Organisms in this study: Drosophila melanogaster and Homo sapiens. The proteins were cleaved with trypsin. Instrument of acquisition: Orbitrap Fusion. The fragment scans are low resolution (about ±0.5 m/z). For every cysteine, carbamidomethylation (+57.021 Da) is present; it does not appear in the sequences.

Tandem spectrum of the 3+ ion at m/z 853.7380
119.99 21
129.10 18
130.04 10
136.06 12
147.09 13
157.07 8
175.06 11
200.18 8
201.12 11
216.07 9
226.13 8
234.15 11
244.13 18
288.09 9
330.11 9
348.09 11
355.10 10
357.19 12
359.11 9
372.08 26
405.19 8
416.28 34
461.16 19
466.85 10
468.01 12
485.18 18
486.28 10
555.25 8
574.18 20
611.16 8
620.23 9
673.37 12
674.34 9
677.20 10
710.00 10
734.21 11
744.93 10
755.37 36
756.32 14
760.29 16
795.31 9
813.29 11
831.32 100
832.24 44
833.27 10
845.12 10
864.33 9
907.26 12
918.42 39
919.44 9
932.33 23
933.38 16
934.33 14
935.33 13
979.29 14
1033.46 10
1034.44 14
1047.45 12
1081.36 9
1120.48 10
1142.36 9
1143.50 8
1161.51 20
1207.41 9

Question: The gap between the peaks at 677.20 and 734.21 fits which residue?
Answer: Observed 57.01, residue mass 57.02, matched to glycine (G).

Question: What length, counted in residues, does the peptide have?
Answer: Its length is 26 residues.

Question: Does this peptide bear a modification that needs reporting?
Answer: No reportable modification.

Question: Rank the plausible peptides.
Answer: NEQLSAQYFGTLSSTTPGGSQGGSGK
Conf.: almost certain

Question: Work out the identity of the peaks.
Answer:
  119.99 Imm-F
  136.06 Imm-Y
  147.09 y1
  216.07 a2
  244.13 b2
  330.11 y4-H2O
  348.09 y4
  355.10 b3-NH3
  372.08 b3
  405.19 y5
  416.28 y10++
  466.85 y11++
  485.18 b4
  620.23 y7
  677.20 y8
  734.21 y9
  813.29 y18++ or y10-H2O
  831.32 y10
  832.24 y10 M+1
  932.33 y11
  933.38 y11 M+1
  1033.46 y12
  1081.36 b9
  1120.48 y13 or b10-H2O
  1207.41 y14

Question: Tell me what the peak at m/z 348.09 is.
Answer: Ion: y4. m/z: 348.09. Corresponds to the last 4 residues (GSGK), charge 1+.